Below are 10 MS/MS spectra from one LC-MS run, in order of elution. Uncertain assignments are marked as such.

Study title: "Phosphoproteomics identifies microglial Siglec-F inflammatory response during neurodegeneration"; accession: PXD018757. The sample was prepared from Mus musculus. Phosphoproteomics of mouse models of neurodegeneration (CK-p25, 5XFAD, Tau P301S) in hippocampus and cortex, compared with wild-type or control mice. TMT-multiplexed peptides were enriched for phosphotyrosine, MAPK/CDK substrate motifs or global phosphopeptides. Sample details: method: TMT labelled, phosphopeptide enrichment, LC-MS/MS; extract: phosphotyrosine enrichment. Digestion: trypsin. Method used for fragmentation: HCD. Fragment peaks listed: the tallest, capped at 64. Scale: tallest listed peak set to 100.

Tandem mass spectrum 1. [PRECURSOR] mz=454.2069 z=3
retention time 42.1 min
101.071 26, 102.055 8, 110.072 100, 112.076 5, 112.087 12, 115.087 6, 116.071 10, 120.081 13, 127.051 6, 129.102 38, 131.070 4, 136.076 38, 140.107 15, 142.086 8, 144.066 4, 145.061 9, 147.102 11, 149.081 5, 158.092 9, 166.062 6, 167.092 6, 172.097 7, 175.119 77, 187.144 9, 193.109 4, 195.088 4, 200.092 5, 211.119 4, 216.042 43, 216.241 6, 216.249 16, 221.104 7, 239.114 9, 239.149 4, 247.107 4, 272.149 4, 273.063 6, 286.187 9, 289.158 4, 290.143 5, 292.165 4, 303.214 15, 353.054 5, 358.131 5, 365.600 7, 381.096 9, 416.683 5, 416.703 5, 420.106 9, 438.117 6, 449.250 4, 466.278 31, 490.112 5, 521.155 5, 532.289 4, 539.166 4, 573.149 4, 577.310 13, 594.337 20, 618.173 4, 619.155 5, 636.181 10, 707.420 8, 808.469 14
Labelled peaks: 175.119 is y1 +R, 303.214 is y2 +K, 466.278 is y3 +Y, 594.337 is y4 +Q, 707.420 is y5 +L, 808.469 is y6 +T, 158.092 is y1-17, 286.187 is y2-17, 449.250 is y3-17, 577.310 is y4-17, 289.158 is y4-17^2, 636.181 is b5-18, 145.061 is a2, 211.119 is int(HT-28), 221.104 is int(HT-18), 239.114 is int(HT), 292.165 is int(YK), 381.096 is int(Y[Phospho]H), 438.117 is int(GY[Phospho]H), 539.166 is int(GY[Phospho]HT), 101.071 is imm(Q), 110.072 is imm(H), 112.087 is imm(R-17), 136.076 is imm(Y), 216.042 is imm(Y(ph))
Candidates:
#1 DGY[Phospho]HTLQYKR: 99%
Monoisotopic mass: 1359.5973 Da
Mass error: +1.2 ppm
Source protein: Disks large-associated protein 1 (Dlgap1, Q9D415)
Residues: 116-125
Species: Mus musculus
Measured neutral mass: 1359.599 Da

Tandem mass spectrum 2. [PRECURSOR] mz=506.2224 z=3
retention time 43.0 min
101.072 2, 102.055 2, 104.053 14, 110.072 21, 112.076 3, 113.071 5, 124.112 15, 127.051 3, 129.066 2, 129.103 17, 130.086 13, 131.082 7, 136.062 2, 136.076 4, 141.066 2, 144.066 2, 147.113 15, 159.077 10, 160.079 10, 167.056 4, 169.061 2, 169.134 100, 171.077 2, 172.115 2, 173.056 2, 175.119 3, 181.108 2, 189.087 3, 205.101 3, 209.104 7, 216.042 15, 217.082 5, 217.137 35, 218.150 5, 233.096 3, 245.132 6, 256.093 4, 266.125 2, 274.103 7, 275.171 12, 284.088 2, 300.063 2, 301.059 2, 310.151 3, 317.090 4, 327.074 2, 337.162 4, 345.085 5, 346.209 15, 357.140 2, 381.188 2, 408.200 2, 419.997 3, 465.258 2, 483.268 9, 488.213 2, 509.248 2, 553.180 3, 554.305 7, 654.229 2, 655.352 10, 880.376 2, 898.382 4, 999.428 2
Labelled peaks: 147.113 is y1 +K, 218.150 is y2 +A, 275.171 is y3 +G, 346.209 is y4 +A, 483.268 is y5 +H, 554.305 is y6 +A, 655.352 is y7 +T, 898.382 is y8 +Y[Phospho], 999.428 is y9 +T, 245.132 is b2 +LM, 129.103 is y1-18, 130.086 is y1-17, 880.376 is y8-18, 217.137 is a2, 256.093 is int(TGD-18), 266.125 is int(HAG), 274.103 is int(TGD), 310.151 is int(TAH), 337.162 is int(AHAG), 381.188 is int(TAHA), 553.180 is int(Y[Phospho]TAH), 104.053 is imm(M), 110.072 is imm(H), 136.076 is imm(Y), 216.042 is imm(Y(ph))
Candidates:
#1 LMTGDTY[Phospho]TAHAGAK: 99%
Monoisotopic mass: 1515.6429 Da
Mass error: +1.6 ppm
Measured neutral mass: 1515.645 Da

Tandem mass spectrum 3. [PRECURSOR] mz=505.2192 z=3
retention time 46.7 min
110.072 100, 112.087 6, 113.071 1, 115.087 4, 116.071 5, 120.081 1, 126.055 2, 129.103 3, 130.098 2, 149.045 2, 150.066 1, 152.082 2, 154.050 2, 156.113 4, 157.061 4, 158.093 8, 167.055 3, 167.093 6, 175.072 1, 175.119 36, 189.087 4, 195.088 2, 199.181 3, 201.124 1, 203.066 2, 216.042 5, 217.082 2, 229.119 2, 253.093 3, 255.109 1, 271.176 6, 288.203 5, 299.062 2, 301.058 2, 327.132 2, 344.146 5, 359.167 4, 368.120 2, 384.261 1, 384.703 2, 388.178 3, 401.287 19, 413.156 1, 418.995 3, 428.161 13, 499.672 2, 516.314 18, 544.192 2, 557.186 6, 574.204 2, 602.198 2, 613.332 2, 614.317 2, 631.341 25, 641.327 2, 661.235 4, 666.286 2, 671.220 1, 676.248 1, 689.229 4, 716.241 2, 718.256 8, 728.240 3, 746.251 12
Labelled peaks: 175.119 is y1 +R, 288.203 is y2 +I, 401.287 is y3 +L, 516.314 is y4 +D, 631.341 is y5 +D, 384.703 is y6^2 +H, 203.066 is b2 +SD, 359.167 is b3 +R, 602.198 is b4 +Y[Phospho], 689.229 is b5 +S, 746.251 is b6 +G, 499.672 is b8^2 +HD, 557.186 is b9^2 +D, 158.093 is y1-17, 271.176 is y2-17, 384.261 is y3-17, 613.332 is y5-18, 614.317 is y5-17, 671.220 is b5-18, 728.240 is b6-18, 175.072 is a2, 574.204 is a4, 661.235 is a5, 718.256 is a6, 167.093 is int(GH-28), 195.088 is int(GH), 201.124 is int(DL-28), 229.119 is int(DL), 253.093 is int(HD), 344.146 is int(DDL), 368.120 is int(HDD), 544.192 is int(RY[Phospho]SG), 110.072 is imm(H), 112.087 is imm(R-17), 216.042 is imm(Y(ph))
Candidates:
#1 SDRY[Phospho]SGHDDLIR: 99%
Monoisotopic mass: 1512.6358 Da
Mass error: -0.0 ppm
Source protein: Glutamate receptor ionotropic, NMDA 2B (Grin2b, Q01097)
Residues: 1046-1057
Species: Mus musculus
Measured neutral mass: 1512.636 Da

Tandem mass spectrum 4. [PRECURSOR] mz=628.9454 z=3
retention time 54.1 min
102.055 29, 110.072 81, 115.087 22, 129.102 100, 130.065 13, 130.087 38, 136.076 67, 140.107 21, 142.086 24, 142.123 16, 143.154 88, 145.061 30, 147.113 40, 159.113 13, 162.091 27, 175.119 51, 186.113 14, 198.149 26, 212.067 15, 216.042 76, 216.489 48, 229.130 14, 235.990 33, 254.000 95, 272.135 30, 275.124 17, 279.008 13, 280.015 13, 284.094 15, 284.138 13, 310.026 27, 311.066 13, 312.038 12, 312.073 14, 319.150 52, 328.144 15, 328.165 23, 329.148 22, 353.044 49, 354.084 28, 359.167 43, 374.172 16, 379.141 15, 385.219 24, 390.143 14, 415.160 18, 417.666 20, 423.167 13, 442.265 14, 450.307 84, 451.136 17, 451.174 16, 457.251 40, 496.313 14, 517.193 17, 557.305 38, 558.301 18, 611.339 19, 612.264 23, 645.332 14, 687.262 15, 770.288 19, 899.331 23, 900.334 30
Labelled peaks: 175.119 is y1 +R, 457.251 is y4 +PAN, 229.130 is y4^2, 558.301 is y5 +T, 645.332 is y6 +S, 272.135 is b2 +RD, 359.167 is b3 +S, 770.288 is b6 +PY[Phospho]A, 899.331 is b7 +E, 102.055 is imm(E), 136.076 is imm(Y), 216.042 is imm(Y(ph))
Candidates:
#1 RDSPY[Phospho]AEINNSTPANR: 99%
Monoisotopic mass: 1883.8163 Da
Mass error: -1.0 ppm
Source protein: Multiple epidermal growth factor-like domains protein 10 (Megf10, Q6DIB5)
Residues: 1057-1072
Species: Mus musculus
Measured neutral mass: 1883.814 Da

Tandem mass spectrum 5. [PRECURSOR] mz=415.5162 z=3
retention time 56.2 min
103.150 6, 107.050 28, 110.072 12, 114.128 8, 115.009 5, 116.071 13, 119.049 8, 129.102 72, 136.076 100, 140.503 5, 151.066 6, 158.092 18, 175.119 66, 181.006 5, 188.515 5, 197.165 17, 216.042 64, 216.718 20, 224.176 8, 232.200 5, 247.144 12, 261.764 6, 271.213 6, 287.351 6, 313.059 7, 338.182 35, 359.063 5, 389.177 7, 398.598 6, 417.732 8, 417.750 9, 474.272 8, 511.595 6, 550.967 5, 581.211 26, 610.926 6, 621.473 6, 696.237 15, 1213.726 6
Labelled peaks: 175.119 is y1 +R, 338.182 is y2 +Y, 581.211 is y3 +Y[Phospho], 696.237 is y4 +D, 158.092 is y1-17, 224.176 is b2-18, 474.272 is b4-18, 359.063 is int(DY[Phospho]), 136.076 is imm(Y), 216.042 is imm(Y(ph))
Candidates:
#1 KIYSGDY[Phospho]YR: 95%
Monoisotopic mass: 1243.5275 Da
Mass error: -0.5 ppm
Measured neutral mass: 1243.527 Da

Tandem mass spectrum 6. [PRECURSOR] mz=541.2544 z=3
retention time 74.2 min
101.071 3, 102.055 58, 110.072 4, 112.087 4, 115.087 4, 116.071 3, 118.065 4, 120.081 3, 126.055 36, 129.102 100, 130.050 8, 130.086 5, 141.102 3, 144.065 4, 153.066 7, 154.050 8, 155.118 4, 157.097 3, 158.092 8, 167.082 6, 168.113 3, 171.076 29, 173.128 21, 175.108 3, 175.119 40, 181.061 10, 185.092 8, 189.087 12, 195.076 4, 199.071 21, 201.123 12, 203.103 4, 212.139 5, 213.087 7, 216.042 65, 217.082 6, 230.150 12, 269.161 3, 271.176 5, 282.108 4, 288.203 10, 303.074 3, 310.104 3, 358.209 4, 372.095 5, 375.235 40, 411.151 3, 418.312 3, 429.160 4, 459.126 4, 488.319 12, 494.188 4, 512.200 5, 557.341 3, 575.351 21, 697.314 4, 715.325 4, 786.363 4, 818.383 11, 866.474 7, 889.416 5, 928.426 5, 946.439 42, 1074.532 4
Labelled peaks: 175.119 is y1 +R, 288.203 is y2 +I, 375.235 is y3 +S, 488.319 is y4 +L, 575.351 is y5 +S, 818.383 is y6 +Y[Phospho], 889.416 is y7 +A, 946.439 is y8 +G, 1074.532 is y9 +K, 217.082 is b2 +ES, 158.092 is y1-17, 271.176 is y2-17, 358.209 is y3-17, 557.341 is y5-18, 928.426 is y8-18, 199.071 is b2-18, 429.160 is b4-18, 715.325 is b7-18, 786.363 is b8-18, 102.055 is a1, 189.087 is a2, 173.128 is int(SL-28), 175.108 is int(TT-28), 185.092 is int(TT-18), 201.123 is int(SL), 203.103 is int(TT), 212.139 is int(TK-18), 230.150 is int(TK), 372.095 is int(GAY[Phospho]), 459.126 is int(GAY[Phospho]S), 112.087 is imm(R-17), 216.042 is imm(Y(ph))
Candidates:
#1 ESETTKGAY[Phospho]SLSIR: 99%
Monoisotopic mass: 1620.7396 Da
Mass error: +1.1 ppm
Measured neutral mass: 1620.741 Da

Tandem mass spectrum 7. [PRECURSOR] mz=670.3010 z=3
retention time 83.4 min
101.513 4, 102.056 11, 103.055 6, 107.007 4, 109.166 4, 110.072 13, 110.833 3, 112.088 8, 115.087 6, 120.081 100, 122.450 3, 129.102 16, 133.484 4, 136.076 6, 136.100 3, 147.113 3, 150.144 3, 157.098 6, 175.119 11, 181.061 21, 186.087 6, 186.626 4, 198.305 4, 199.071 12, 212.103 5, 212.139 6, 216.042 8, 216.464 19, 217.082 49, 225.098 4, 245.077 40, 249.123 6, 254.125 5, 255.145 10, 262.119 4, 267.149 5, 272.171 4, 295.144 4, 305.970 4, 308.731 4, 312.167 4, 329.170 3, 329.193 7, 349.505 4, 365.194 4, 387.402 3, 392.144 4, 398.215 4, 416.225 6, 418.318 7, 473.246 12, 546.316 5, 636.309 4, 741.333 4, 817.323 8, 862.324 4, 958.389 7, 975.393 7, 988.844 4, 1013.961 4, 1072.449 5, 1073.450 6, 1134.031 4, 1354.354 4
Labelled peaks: 175.119 is y1 +R, 272.171 is y2 +P, 329.193 is y3 +G, 416.225 is y4 +S, 473.246 is y5 +G, 817.323 is y7 +TY[Phospho], 975.393 is y9 +SA, 1072.449 is y10 +P, 245.077 is b2 +DE, 392.144 is b3 +F, 255.145 is y2-17, 312.167 is y3-17, 398.215 is y4-18, 217.082 is a2, 262.119 is int(FN), 267.149 is int(FF-28), 295.144 is int(FF), 546.316 is int(FNRK), 102.056 is imm(E), 112.088 is imm(R-17), 120.081 is imm(F), 136.076 is imm(Y), 216.042 is imm(Y(ph)), 1073.450 is y10+i
Candidates:
#1 DEFFNRKPSATY[Phospho]GSGPR: 50%
#2 DEFFNRKPSAT[Phospho]YGSGPR: 45%
Positional isomers that this scan does not fully resolve.
Source protein: Brain-enriched guanylate kinase-associated protein (Begain, Q68EF6)
Residues: 331-347
Species: Mus musculus
Measured neutral mass: 2007.881 Da

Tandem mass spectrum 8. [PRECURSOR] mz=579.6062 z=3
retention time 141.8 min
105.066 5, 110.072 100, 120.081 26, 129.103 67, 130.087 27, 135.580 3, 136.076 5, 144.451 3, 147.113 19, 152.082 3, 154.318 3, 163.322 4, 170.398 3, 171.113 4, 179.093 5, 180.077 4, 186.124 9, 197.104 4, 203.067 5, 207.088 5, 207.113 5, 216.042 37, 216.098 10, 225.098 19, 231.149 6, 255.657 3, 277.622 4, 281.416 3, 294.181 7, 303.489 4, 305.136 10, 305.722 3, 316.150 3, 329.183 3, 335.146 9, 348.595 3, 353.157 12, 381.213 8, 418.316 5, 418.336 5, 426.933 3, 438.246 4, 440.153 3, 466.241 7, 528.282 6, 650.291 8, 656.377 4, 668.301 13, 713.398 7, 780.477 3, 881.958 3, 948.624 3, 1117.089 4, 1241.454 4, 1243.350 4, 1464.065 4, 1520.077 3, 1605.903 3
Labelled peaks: 147.113 is y1 +K, 294.181 is y2 +F, 381.213 is y3 +S, 528.282 is y4 +F, 656.377 is y5 +K, 713.398 is y6 +G, 225.098 is b2 +HS, 353.157 is b3 +Q, 466.241 is b4 +L, 668.301 is b6 +SD, 129.103 is y1-18, 130.087 is y1-17, 207.088 is b2-18, 335.146 is b3-18, 650.291 is b6-18, 197.104 is a2, 438.246 is a4, 186.124 is int(GK), 203.067 is int(SD), 216.098 is int(SQ), 316.150 is int(LSD), 329.183 is int(SQL), 110.072 is imm(H), 120.081 is imm(F), 136.076 is imm(Y), 216.042 is imm(Y(ph))
Candidates:
#1 HSQLSDLY[Phospho]GKFSFK: 99%
Monoisotopic mass: 1735.7971 Da
Mass error: -0.2 ppm
Source protein: Glutamate receptor ionotropic, NMDA 2B (Grin2b, Q01097)
Residues: 1032-1045
Species: Mus musculus
Measured neutral mass: 1735.797 Da

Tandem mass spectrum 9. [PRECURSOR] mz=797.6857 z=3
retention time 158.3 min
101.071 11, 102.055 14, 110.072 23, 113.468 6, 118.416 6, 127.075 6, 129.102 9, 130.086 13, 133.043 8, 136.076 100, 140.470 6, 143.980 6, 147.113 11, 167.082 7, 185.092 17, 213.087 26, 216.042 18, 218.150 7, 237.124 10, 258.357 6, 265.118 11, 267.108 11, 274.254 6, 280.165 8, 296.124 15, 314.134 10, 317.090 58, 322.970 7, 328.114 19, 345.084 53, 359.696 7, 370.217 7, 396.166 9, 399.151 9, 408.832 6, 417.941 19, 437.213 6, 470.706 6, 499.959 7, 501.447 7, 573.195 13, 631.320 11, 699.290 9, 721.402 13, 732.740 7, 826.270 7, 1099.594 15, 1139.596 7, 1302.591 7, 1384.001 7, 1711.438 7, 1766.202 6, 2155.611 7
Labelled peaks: 147.113 is y1 +K, 218.150 is y2 +A, 631.320 is y5 +HEF, 345.084 is b2 +TY[Phospho], 573.195 is b4 +ID, 129.102 is y1-18, 130.086 is y1-17, 317.090 is a2, 167.082 is int(PS-18), 185.092 is int(PS), 213.087 is int(DP), 237.124 is int(TY-28), 265.118 is int(TY), 267.108 is int(HE), 296.124 is int(PDT-18), 314.134 is int(PDT), 328.114 is int(DPD), 437.213 is int(AVHE), 102.055 is imm(E), 110.072 is imm(H), 136.076 is imm(Y), 216.042 is imm(Y(ph))
Candidates:
#1 TY[Phospho]IDPDTYEDPSLAVHEFAK: 85%
#2 another sequence or form: 15%
Monoisotopic mass: 2390.0355 Da
Mass error: -0.1 ppm
Measured neutral mass: 2390.035 Da

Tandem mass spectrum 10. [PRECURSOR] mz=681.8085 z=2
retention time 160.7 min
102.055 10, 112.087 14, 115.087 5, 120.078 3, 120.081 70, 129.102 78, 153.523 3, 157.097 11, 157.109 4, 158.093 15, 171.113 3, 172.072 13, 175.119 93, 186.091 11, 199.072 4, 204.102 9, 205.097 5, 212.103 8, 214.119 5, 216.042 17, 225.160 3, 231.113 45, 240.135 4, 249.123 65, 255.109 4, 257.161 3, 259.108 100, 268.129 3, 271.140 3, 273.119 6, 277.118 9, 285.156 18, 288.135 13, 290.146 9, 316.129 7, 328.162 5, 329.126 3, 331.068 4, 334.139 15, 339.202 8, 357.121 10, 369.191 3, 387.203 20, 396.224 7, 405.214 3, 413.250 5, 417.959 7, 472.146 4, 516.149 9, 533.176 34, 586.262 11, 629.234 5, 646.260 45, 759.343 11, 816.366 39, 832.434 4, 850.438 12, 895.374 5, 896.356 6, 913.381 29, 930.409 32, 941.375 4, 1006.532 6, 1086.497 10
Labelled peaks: 175.119 is y1 +R, 290.146 is y2 +D, 533.176 is y3 +Y[Phospho], 646.260 is y4 +I, 759.343 is y5 +L, 816.366 is y6 +G, 930.409 is y7 +N, 1086.497 is y9 +GV, 277.118 is b2 +EF, 334.139 is b3 +G, 157.109 is y1-18, 158.093 is y1-17, 273.119 is y2-17, 516.149 is y3-17, 629.234 is y4-17, 913.381 is y7-17, 259.108 is b2-18, 316.129 is b3-18, 586.262 is b6-18, 102.055 is a1, 249.123 is a2, 129.102 is int(GV-28), 157.097 is int(GV), 171.113 is int(GL), 172.072 is int(NG), 205.097 is int(FG), 214.119 is int(VN), 271.140 is int(GVN), 285.156 is int(NGL), 328.162 is int(GVNG), 329.126 is int(IY[Phospho]-28), 357.121 is int(IY[Phospho]), 472.146 is int(IY[Phospho]D), 112.087 is imm(R-17), 120.081 is imm(F), 216.042 is imm(Y(ph))
Candidates:
#1 EFGVNGLIY[Phospho]DR: 99%
Monoisotopic mass: 1361.6017 Da
Mass error: +0.6 ppm
Source protein: Glycerophosphocholine phosphodiesterase GPCPD1 (Gpcpd1, Q8C0L9)
Residues: 603-613
Species: Mus musculus
Measured neutral mass: 1361.602 Da